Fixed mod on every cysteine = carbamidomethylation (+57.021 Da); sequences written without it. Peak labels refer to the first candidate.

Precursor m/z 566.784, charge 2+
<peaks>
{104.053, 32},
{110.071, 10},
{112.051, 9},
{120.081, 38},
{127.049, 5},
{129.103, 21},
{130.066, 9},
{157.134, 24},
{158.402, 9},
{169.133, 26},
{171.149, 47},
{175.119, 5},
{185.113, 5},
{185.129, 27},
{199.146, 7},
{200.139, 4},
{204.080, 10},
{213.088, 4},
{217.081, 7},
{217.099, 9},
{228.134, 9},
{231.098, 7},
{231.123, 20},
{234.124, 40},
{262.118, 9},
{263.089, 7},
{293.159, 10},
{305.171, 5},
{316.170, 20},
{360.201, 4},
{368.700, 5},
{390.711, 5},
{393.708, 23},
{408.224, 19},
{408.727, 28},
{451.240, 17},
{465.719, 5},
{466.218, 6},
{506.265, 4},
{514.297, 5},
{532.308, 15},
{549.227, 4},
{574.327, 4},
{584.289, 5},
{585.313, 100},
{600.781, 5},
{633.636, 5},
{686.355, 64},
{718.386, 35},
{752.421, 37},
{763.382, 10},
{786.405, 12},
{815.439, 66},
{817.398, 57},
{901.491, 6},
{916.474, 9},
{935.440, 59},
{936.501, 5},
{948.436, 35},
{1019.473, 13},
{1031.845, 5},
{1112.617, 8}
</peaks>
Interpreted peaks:
- imm M, 104.053
- a2, 157.134
- y1, 175.119
- b2, 185.129
- y5(2+), 293.159
- b3, 316.170
- y3, 360.201
- y8-H2O(2+), 465.719
- y8-NH3(2+), 466.218
- y5, 585.313
- y6, 686.355
- y7, 817.398
- y8, 948.436
- y9, 1019.473
Rank 1: LAMMTPQNAR (99%)
Calculated monoisotopic mass: 1131.5529 Da; Share of listed intensity explained: 36%; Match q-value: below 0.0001; Protein match: Protease 3 (ptrA, Q8X6M8); Position in protein: 446-455; Species: Escherichia coli; Observed mass: 1131.553 Da

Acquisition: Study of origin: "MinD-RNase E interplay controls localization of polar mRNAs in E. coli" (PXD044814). The sample was sourced from Escherichia coli. Conditions of this sample: strain: chi1488 (minicell-producing); material: minicells (cell poles); extract: anti-GFP pull-down of MS2-GFP-bound RNA, on-bead tryptic digest. Proteolytic enzyme: trypsin. The instrument in this experiment was Q Exactive Plus. Multiply charged fragments may be listed at their singly charged m/z, since the data were charge-deconvoluted.